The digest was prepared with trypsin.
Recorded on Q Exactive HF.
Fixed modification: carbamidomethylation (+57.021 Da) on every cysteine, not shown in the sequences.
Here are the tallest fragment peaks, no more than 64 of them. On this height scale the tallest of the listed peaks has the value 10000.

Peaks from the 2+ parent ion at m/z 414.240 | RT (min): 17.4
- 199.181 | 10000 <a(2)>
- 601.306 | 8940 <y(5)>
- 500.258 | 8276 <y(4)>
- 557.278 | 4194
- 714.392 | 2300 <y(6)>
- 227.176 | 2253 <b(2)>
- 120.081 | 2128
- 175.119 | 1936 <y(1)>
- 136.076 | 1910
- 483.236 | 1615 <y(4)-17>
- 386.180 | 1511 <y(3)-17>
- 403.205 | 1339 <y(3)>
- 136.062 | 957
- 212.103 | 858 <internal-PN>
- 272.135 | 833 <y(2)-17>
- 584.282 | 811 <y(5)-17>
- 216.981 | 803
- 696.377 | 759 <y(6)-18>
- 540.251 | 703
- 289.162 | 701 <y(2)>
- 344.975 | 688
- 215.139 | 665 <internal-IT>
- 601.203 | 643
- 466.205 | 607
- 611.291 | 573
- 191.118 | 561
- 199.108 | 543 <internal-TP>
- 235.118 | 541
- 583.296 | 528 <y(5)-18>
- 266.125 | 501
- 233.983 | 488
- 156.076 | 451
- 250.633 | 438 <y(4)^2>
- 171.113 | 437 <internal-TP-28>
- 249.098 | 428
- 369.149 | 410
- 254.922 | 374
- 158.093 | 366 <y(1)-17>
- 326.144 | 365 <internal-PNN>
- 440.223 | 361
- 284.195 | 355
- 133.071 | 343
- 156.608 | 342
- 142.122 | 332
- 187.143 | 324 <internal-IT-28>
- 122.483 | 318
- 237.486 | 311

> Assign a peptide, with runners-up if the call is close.
* IITPNNR 99%

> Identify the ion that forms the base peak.
The ion a(2) accounts for m/z 199.181: the first 2 residues (II), charge 1+, minus CO.